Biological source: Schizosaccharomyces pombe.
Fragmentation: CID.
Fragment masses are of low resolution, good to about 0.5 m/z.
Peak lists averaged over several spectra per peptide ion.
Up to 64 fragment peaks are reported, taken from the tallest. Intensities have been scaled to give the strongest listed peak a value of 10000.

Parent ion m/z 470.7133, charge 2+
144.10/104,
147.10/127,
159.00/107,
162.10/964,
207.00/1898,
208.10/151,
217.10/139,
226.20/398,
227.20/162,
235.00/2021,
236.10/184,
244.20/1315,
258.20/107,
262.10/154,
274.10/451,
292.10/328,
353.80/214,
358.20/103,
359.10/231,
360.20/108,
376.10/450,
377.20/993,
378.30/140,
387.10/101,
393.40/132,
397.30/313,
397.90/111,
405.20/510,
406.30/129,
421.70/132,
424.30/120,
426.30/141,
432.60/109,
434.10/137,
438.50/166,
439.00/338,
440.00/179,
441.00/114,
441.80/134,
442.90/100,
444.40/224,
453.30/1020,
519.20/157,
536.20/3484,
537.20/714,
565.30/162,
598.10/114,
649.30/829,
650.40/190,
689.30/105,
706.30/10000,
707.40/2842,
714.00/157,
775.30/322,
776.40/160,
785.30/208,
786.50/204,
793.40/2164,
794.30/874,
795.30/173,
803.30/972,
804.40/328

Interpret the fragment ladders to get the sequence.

The precursor is at m/z 470.7133, its charge is 2+, and its neutral mass is 939.412 Da.

Beginning at water plus a proton (19.018), read the y ions from the C-terminus:
y? 376.10: +357.08 = an unresolved gap
y? 536.20: +160.10 = a gap that could be C + G
y? 649.30: +113.10 = L/I
y? 706.30: +57.00 = G
y? 793.40: +87.10 = S
MH+ minus the last y ion: 147.02 = F

b-ion series, N-terminus onward, starting at 1.007 (a proton):
b? 235.00: +233.99 = an unresolved gap
b? 292.10: +57.10 = G
b? 405.20: +113.10 = L/I

Combined: FSGL<160.10><357.08>. These steps give only the mass of each gap. L is written for L/I.

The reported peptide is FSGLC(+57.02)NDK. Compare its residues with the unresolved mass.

C(+57.02) accounts for the 160.10 gap (calc. 160.031).
NDK accounts for the 357.08 gap (calc. 357.165).
The peptide's calculated mass is 939.412 Da.

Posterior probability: 99%
Annotated peaks:
207.00 → a2
235.00 → b2
244.20 → y2-H2O
274.10 → b3-H2O
292.10 → b3
353.80 → y6++
359.10 → y3-NH3
376.10 → y3
377.20 → a4
397.30 → y7++
405.20 → b4
406.30 → b4 M+1
536.20 → y4
649.30 → y5
650.40 → y5 M+1
706.30 → y6
707.40 → y6 M+1
775.30 → y7-H2O
776.40 → y7-H2O M+1
793.40 → y7